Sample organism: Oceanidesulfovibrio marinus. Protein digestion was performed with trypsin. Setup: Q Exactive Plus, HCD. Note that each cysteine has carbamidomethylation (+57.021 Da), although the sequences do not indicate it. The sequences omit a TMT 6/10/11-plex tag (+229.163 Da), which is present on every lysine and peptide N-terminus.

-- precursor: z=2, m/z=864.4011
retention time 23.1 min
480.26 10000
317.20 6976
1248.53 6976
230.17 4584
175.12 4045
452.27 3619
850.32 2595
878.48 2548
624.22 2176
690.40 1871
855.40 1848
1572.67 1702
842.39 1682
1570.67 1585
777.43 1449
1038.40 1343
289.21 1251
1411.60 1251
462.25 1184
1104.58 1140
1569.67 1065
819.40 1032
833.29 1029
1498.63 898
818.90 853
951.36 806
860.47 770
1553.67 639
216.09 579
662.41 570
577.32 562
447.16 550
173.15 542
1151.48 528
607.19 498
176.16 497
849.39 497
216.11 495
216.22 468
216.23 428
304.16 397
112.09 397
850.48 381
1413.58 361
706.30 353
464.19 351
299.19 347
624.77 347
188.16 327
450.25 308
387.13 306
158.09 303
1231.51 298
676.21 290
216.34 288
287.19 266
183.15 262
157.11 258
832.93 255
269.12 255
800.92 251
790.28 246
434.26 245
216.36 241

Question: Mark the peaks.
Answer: y1 +R (175.12), y2 +E (304.16), y3 +C (464.19), y4 +C (624.22), y6 +PE (850.32), y7 +T (951.36), y8 +S (1038.40), y9 +L (1151.48), y10 +P (1248.53), y10++ (624.77), y11 +Y (1411.60), y11++ (706.30), b1 +S (317.20), b2 +Y (480.26), b3 +P (577.32), b4 +L (690.40), b5 +S (777.43), b6 +T (878.48), b8 +PE (1104.58), b11 +CCE (1553.67), y1-H2O (157.11), y1-NH3 (158.09), y3-NH3 (447.16), y4-NH3 (607.19), y6-NH3 (833.29), y10-NH3 (1231.51), b2-H2O (462.25), b6-H2O (860.47), a1 (289.21), a2 (452.27), a4 (662.41), a6 (850.48), precursor-H2O++ (855.40), internal-PEC (387.13), internal-PECCE (676.21), imm R-NH3 (112.09), tag ion (230.17)

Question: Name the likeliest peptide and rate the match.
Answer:
1) SYPLSTPECCER, 99%

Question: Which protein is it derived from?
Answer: Glycosyltransferase family 4 protein (E8L03_13010, A0ABX6NJD7), residues 113 to 124; number of other genes with the same peptide: 1.

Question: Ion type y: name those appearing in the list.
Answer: y1, y2, y3, y4, y6, y7, y8, y9, y10 and y11.